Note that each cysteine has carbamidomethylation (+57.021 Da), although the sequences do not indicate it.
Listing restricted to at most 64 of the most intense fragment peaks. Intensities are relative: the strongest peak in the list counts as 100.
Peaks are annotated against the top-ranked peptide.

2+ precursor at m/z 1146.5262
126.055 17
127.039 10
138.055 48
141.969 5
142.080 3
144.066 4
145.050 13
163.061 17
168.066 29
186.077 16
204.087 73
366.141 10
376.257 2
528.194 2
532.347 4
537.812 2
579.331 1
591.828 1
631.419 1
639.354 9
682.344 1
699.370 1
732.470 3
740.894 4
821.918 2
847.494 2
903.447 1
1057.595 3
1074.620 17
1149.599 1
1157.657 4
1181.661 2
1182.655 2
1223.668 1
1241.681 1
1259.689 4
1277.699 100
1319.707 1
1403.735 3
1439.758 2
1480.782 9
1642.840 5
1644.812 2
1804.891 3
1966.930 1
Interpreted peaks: 1277.699 [Y1], 204.087 [ox HexNAc], 138.055 [ox HexNAc fragment], 168.066 [ox HexNAc-2H2O], 1074.620 [Y0], 186.077 [ox HexNAc-H2O], 366.141 [ox HexHexNAc], 639.354 [Y1++], 1480.782 [Y2], 1642.840 [Y3], 740.894 [Y2++], 532.347 [y5], 144.066 [ox HexNAc fragment], 732.470 [y7], 1804.891 [Y4], 528.194 [ox Hex2HexNAc], 821.918 [Y3++], 376.257 [y3], 847.494 [y8], 537.812 [Y0++], 682.344 [b7-NH3], 1966.930 [Y5], 631.419 [y6], 699.370 [b7]
Hits:
1. LN[Glycan:HexNAc2Hex5]DTVGVTKK via the M+1 peak	90%
Mods: an N-glycan of composition HexNAc2Hex5 on N2
Species: Homo sapiens
Residues whose order the peaks leave open: L1-N2, G6-V7, T8-K10

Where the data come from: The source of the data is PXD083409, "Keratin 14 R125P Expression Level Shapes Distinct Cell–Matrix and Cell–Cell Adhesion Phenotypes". The sample derives from Homo sapiens. The peptides come from proteins digested with trypsin. The instrument in this experiment was Q Exactive HF.